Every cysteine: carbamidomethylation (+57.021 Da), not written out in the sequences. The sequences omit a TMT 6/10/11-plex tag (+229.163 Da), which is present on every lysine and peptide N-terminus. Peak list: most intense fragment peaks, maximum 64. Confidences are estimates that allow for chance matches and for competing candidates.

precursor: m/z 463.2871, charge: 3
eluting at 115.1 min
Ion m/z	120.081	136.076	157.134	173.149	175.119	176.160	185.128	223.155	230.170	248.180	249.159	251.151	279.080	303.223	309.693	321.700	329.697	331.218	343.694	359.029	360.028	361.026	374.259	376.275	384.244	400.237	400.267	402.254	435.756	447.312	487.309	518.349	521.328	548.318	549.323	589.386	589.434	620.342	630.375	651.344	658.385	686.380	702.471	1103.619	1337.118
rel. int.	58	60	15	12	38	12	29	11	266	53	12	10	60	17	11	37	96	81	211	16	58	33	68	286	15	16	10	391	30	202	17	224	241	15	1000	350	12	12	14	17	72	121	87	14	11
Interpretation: TAFHLAAAK
Confidence in the match: confident
Modified residues: only the fixed ones
Calculated mass: 1386.8389 Da
Mass error: +0.4 ppm
Share of listed intensity explained: 86%
From protein: Ankycorbin (RAI14, Q9P0K7)
Species: Homo sapiens
Labelled peaks: 376.275 (y1) | 447.312 (y2) | 518.349 (y3) | 589.386 (y4) | 702.471 (y5) | 331.218 (b1) | 402.254 (b2) | 549.323 (b3) | 686.380 (b4) | 343.694 (b4^2) | 400.237 (b5^2) | 435.756 (b6^2) | 384.244 (b2-18) | 303.223 (a1) | 374.259 (a2) | 521.328 (a3) | 658.385 (a4) | 157.134 (int LA-28) | 185.128 (int LA) | 223.155 (int HL-28) | 251.151 (int HL) | 120.081 (Imm-F) | 230.170 (cleaved tag)

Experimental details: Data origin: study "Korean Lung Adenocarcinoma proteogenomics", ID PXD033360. The sample comes from Homo sapiens. The sample: material: lung tissue; clinical group: never-smoker lung adenocarcinoma without EGFR or ALK alteration; extract: tryptic peptides, high-pH reversed-phase fraction, global proteome; fraction: 22. The peptides result from digestion with trypsin. Data were collected with HCD fragmentation on Q Exactive.